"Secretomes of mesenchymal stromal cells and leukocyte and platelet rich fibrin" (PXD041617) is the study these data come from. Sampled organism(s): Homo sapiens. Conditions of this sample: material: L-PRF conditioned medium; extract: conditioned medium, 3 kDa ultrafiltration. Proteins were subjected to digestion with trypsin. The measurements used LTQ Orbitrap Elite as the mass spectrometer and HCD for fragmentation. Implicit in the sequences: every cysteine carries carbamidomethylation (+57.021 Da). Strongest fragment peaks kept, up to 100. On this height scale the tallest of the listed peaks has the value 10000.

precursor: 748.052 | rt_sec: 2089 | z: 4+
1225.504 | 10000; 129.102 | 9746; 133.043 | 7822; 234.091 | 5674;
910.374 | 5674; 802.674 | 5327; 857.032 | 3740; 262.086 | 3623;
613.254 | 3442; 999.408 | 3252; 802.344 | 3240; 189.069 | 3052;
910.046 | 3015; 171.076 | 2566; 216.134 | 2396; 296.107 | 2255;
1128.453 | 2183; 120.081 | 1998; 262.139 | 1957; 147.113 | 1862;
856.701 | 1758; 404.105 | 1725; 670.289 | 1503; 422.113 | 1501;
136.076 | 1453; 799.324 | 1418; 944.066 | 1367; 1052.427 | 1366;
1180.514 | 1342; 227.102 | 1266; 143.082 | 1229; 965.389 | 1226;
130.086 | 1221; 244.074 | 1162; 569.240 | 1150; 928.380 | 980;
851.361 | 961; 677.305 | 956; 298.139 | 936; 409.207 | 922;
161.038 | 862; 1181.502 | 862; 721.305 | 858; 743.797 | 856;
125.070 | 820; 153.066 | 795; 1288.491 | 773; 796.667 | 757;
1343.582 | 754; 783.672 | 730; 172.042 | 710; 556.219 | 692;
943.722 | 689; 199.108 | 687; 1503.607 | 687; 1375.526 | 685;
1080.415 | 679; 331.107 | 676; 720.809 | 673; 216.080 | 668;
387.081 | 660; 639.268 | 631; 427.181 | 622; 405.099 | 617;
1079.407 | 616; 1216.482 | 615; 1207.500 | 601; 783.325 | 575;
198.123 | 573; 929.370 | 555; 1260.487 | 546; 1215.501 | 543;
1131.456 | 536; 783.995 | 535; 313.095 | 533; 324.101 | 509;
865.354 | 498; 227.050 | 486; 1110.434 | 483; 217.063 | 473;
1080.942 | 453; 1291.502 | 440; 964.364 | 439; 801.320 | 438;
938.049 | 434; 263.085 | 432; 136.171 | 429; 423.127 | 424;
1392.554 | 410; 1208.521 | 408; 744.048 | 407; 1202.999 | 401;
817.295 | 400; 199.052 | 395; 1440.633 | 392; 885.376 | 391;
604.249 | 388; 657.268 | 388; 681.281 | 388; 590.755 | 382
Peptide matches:
1. CTCYGGSRGFNCESKPEAEETCFDK	99%
Molecular formula: C121H181N35O46S4
Matched intensity: 74%
Backbone bonds with an ion: 18 of 24
Measured neutral mass: 2988.179 Da
Residues the ladder does not order: G6-N11, C12-E13
Marked peaks: y10 1225.504, y1-H2O 129.102, a1 133.043, a2 234.091, y7-H2O 910.374, y21³⁺ isotope 802.674, y22³⁺ isotope 857.032, b2 262.086, y10²⁺ 613.254, y8 999.408, y21³⁺ 802.344, y23³⁺ 910.046, internal SK 216.134, internal CY-CO 296.107, y9 1128.453, immonium F 120.081, y2 262.139, y1 147.113, y22³⁺ 856.701, b3-H2O 404.105, y5 670.289, b3 422.113, immonium Y 136.076, y6 799.324, internal PE 227.102, y1-NH3 130.086, b2-H2O 244.074, y4 569.240, y7 928.380, y11²⁺ 677.305, internal PEA 298.139, y3 409.207, y12²⁺ isotope 721.305, p-NH3⁴⁺ 743.797, y9-NH3²⁺ 556.219, y24³⁺ 943.722, internal PE-CO 199.108, y12²⁺ 720.809, internal PEAE 427.181, y10-H2O 1207.500, y20³⁺ 783.325, internal SK-H2O 198.123, b11 1260.487, internal CY 324.101, y14²⁺ 865.354, y9-H2O 1110.434, p-NH3⁴⁺ isotope 744.048, y21²⁺ 1202.999, y12 1440.633, y10-H2O²⁺ 604.249, internal PEAEET 657.268